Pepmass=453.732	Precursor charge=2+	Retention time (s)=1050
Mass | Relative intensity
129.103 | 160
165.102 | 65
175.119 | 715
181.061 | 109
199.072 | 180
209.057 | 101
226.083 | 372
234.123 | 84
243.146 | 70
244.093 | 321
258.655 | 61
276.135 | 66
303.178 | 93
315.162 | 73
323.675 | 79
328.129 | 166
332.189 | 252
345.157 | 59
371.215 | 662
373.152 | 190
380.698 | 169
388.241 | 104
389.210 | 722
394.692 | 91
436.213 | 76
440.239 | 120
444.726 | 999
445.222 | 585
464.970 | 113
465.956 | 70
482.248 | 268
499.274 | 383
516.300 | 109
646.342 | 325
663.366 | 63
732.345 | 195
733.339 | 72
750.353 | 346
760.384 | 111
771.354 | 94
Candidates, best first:
#1 ENFQGRR, probability 99%
Modifications: none
Monoisotopic mass: 905.4468 Da
Cleavages seen: 5 of 6
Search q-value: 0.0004
Neutral mass: 905.449 Da
Specificity: one end was not made by the enzyme
Residues the ladder does not order: G5-R6
Annotated peaks:
* 175.119 = y1+
* 226.083 = b2-H2O+
* 244.093 = b2+
* 258.655 = y4++
* 276.135 = int FQ
* 323.675 = y5-NH3++
* 332.189 = y5++
* 371.215 = y3-NH3+
* 373.152 = b3-H2O+
* 380.698 = y6-NH3++
* 388.241 = y3+
* 389.210 = y6++
* 444.726 = p-H2O++
* 445.222 = p-NH3++
* 499.274 = y4-NH3+
* 516.300 = y4+
* 646.342 = y5-NH3+
* 663.366 = y5+
* 732.345 = b6+
* 760.384 = y6-NH3+

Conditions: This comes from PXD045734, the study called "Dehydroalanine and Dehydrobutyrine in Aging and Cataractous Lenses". Sample origin: Homo sapiens. Experimental condition: material: lens fiber cells; extract: urea-insoluble fraction; lens region: outer nucleus. The digesting enzyme was trypsin. The instrument in this experiment was Q Exactive; ions were fragmented by HCD.